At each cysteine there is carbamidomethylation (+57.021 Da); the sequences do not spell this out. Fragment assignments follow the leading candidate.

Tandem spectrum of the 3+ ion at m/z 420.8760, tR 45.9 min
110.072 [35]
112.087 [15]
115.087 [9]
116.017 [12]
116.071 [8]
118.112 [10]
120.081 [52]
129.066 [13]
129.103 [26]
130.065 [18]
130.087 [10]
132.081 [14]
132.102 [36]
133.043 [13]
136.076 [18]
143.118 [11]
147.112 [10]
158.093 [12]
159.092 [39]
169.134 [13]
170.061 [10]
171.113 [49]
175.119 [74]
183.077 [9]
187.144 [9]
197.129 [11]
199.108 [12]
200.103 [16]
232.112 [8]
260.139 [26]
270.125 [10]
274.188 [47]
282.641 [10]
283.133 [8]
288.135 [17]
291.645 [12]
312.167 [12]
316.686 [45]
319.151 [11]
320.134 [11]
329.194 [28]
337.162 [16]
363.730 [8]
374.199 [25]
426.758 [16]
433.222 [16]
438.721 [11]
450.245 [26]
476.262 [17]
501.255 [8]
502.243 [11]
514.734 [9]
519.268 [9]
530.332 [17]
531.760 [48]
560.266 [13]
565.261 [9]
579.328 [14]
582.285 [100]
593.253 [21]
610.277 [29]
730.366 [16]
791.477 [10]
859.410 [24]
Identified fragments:
| m/z | ion |
|---|---|
| 175.119 | y1 |
| 329.194 | y3 |
| 476.262 | y4 |
| 316.686 | y5(2+) |
| 374.199 | y6(2+) |
| 438.721 | y7(2+) |
| 531.760 | y8(2+) |
| 582.285 | y9(2+) |
| 199.108 | b2 |
| 158.093 | y1-17 |
| 312.167 | y3-17 |
| 730.366 | y6-17 |
| 859.410 | y7-17 |
| 171.113 | a2 |
| 260.139 | int. TW-28 |
| 270.125 | int. TW-18 |
| 288.135 | int. TW |
| 112.087 | Imm-R-17 |
| 120.081 | Imm-F |
| 159.092 | Imm-W |
ID: PTWEDRFPGR (secure, 99%)
Formula: C57H81N17O16 | Calculated monoisotopic mass: 1259.6047 Da | Share of listed intensity explained: 49% | Taxon: Homo sapiens | Neutral mass: 1259.606 Da | Order taken from the database: P8-G9

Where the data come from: The sample originates from Homo sapiens. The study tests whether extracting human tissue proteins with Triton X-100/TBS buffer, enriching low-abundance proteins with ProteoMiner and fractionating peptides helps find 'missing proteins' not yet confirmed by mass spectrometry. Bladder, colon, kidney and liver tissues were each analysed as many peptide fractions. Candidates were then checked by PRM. Experimental condition: material: colon tissue; method: LC-MS/MS, Q Exactive HF. Fragmentation mode: HCD.